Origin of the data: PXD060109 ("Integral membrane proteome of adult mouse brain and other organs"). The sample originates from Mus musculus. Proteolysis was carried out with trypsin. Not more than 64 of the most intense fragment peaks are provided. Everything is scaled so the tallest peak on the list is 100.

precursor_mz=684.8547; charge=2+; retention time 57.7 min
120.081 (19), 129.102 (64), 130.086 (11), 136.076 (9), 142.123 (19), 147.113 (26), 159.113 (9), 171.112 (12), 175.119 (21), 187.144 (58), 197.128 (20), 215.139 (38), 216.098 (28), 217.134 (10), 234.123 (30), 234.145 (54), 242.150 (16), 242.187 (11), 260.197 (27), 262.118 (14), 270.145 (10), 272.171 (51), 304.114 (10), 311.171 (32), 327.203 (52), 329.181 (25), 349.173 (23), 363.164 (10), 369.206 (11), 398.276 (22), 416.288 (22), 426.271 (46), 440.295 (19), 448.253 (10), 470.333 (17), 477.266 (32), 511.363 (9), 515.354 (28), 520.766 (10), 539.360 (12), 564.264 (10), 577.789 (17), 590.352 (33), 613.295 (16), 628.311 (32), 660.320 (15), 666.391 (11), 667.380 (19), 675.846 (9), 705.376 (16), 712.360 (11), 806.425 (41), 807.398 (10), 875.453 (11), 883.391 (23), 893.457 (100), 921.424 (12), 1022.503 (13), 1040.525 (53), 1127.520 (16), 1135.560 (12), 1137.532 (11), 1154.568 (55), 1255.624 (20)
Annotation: y1 +K (147.113) | y2 +S (234.145) | y3 +D (349.173) | y4 +K (477.266) | y5 +I (590.352) | y6 +D (705.376) | y7 +T (806.425) | y8 +S (893.457) | y9 +F (1040.525) | y9++ (520.766) | y10 +N (1154.568) | y10++ (577.789) | y11 +T (1255.624) | y11++ (628.311) | b2 +IT (215.139) | b3 +N (329.181) | b10 (1135.560) | y1-H2O (129.102) | y1-NH3 (130.086) | y8-H2O (875.453) | y10-NH3 (1137.532) | b2-H2O (197.128) | b3-H2O (311.171) | a2 (187.144) | parent-H2O++ (675.846) | internal TN (216.098) | internal NF-CO (234.123) | internal IK (242.187) | internal NF (262.118) | internal STD (304.114) | internal TNF (363.164) | imm. F (120.081)
Sequence: ITNFSTDIKDSK
Estimated probability: 99%
Calculated monoisotopic mass: 1367.6933 Da
Protein: Plastin-2 (Lcp1, Q61233)
Precursor neutral mass: 1367.695 Da
Order taken from the database: none